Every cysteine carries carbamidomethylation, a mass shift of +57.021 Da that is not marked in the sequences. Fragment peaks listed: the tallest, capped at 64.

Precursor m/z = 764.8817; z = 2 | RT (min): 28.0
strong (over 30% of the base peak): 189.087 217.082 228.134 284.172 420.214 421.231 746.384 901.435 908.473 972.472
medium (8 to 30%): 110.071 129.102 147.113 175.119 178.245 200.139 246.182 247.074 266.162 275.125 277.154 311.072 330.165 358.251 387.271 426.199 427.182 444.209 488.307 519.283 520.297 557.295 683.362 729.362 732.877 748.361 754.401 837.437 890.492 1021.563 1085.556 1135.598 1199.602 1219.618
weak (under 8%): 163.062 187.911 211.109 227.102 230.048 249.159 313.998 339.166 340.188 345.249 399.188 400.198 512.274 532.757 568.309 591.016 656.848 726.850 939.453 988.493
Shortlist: {"SELNLAM[+15.9949]AYVHHK": "high"}
Chemical formula: C67H105N19O20S
Precursor error: -1.0 ppm
Backbone bonds with an ion: 11 of 12
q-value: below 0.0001
Annotated peaks:
110.071: immonium H
129.102: y1-H2O
147.113: y1
189.087: a2
200.139: internal-LN-CO
217.082: b2
228.134: internal-LN
266.162: y2-H2O
275.125: internal-HH
284.172: y2
330.165: b3
400.198: internal-YVH
421.231: y3
426.199: b4-H2O
427.182: b4-NH3
444.209: b4
520.297: y4
557.295: b5
656.848: y11++
683.362: y5
754.401: y6
837.437: y7-CH4SO
901.435: y7
908.473: y8-CH4SO
972.472: y8
1021.563: y9-CH4SO
1085.556: y9
1135.598: y10-CH4SO
1199.602: y10

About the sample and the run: The sample was taken from Prevotella intermedia ATCC 25611 = DSM 20706. Sample details: strain: ATCC 25611; medium: brain-heart infusion and tryptic soy broth with hemin, vitamin K and cysteine; time: 24 h growth. Proteolysis was carried out with trypsin. The measurements were made on Orbitrap Fusion Lumos.